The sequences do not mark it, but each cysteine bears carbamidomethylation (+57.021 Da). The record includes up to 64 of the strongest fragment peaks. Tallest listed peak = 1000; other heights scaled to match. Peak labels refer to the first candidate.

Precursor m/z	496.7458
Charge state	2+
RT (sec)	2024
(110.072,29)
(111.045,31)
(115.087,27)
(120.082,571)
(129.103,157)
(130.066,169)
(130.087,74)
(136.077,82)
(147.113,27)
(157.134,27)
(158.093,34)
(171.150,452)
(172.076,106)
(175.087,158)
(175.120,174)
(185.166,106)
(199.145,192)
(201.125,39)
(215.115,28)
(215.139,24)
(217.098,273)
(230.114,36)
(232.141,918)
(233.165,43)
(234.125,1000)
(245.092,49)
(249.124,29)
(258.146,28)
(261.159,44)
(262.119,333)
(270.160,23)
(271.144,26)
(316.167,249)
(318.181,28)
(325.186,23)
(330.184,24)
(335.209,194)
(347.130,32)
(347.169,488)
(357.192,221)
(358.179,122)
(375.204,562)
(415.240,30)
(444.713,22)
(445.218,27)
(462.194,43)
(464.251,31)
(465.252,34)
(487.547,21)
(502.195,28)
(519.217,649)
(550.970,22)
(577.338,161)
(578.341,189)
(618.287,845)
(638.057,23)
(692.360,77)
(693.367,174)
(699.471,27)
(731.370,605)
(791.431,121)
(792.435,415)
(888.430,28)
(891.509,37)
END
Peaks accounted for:
y(1): 175.120
y(2): 232.141
y(3): 347.169
y(4): 462.194
y(5): 519.217
y(6): 618.287
y(7): 731.370
b(2): 262.119
b(3): 375.204
y(1)-NH3: 158.093
y(2)-NH3: 215.115
y(5)-NH3: 502.195
b(2)-NH3: 245.092
b(3)-H2O: 357.192
b(3)-NH3: 358.179
a(2): 234.125
internal FL-CO: 233.165
internal FL: 261.159
Imm-F: 120.082
Possible identities:
1. NFLVGDDGR, probability 0.99
PTMs: none
Elemental formula: C42H65N13O15
Share of listed intensity explained: 62%
Bond coverage: 7 of 8
Observed mass: 991.477 Da
Stretches of unproven order: N1-F2

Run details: Organism of origin: Homo sapiens. Ions fragmented via HCD.